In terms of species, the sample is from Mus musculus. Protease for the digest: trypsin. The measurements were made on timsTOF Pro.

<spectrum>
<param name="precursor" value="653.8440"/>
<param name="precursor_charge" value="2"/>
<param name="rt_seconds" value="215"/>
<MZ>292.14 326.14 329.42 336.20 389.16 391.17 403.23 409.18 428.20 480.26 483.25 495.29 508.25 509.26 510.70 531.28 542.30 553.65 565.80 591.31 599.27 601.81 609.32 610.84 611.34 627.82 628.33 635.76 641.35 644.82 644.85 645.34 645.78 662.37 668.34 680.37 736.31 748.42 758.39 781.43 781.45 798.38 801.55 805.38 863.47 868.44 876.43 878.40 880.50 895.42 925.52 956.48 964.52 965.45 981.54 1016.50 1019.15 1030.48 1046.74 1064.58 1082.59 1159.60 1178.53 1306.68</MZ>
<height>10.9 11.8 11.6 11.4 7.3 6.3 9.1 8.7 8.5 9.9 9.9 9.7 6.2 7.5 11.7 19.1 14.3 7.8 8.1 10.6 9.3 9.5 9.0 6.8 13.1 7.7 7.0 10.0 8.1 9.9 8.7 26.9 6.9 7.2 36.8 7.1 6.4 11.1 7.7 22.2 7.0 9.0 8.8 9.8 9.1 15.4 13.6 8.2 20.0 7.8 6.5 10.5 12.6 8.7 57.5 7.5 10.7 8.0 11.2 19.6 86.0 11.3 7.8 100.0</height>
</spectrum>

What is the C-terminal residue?
Arginine, R.

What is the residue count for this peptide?
Length: 11 residues.

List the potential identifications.
SHTTVIHQLDR (prob. 0.99)

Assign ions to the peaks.
  326.14 b3+
  403.23 y3+
  409.18 b4-H2O+
  508.25 b5-H2O+
  531.28 y4+
  601.81 y10-NH3++
  668.34 y5+
  758.39 b7-H2O+
  781.43 y6+
  863.47 y7-NH3+
  880.50 y7+
  964.52 y8-NH3+
  981.54 y8+
  1064.58 y9-H2O+
  1082.59 y9+
  1306.68 parent+

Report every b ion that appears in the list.
b3.

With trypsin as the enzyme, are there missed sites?
The peptide contains none.